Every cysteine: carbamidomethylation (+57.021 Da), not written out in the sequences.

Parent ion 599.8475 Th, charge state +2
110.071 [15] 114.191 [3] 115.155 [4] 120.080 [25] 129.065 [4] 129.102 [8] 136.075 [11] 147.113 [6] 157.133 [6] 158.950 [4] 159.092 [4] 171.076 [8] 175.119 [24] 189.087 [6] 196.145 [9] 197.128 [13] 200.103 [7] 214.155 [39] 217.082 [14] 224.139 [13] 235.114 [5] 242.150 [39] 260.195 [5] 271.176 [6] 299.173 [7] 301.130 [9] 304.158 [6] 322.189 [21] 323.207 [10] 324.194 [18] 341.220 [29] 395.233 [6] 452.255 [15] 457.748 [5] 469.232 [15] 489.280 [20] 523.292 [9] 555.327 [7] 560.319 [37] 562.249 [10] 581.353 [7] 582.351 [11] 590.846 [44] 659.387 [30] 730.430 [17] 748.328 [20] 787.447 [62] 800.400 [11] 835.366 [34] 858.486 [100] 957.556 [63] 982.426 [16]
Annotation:
| m/z | ion |
|---|---|
| 129.065 | AG internal |
| 175.119 | y1+ |
| 200.103 | AGA internal |
| 214.155 | a2+ |
| 224.139 | b2-H2O+ |
| 242.150 | b2+ |
| 299.173 | VAGA internal |
| 323.207 | b3-H2O+ |
| 324.194 | b3-NH3+ |
| 341.220 | b3+ |
| 395.233 | b4-NH3+ |
| 452.255 | b5-NH3+ |
| 489.280 | y5+ |
| 523.292 | b6-NH3+ |
| 560.319 | y6+ |
| 590.846 | parent-H2O++ |
| 659.387 | y7+ |
| 730.430 | y8+ |
| 787.447 | y9+ |
| 858.486 | y10+ |
| 957.556 | y11+ |
Hits:
1. QLVAGAVAGAVSR | confident, 99%
Formula: C51H91N17O16
Theoretical neutral mass: 1197.6830 Da
Precursor mass error: -2.1 ppm
Backbone bonds with an ion: 8 of 12
Taxon: Homo sapiens
Order not fixed by the main ion series: Q1-L2, G9-S12

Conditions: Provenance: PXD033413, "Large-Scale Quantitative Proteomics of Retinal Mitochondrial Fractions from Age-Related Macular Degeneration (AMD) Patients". The analysed material came from Homo sapiens. Sample conditions: material: retinal pigment epithelium, organelle-enriched fraction; clinical group: early AMD (Minnesota Grading System stage 2). The protease here was trypsin. Tandem mass spectra were obtained on Orbitrap Fusion Lumos.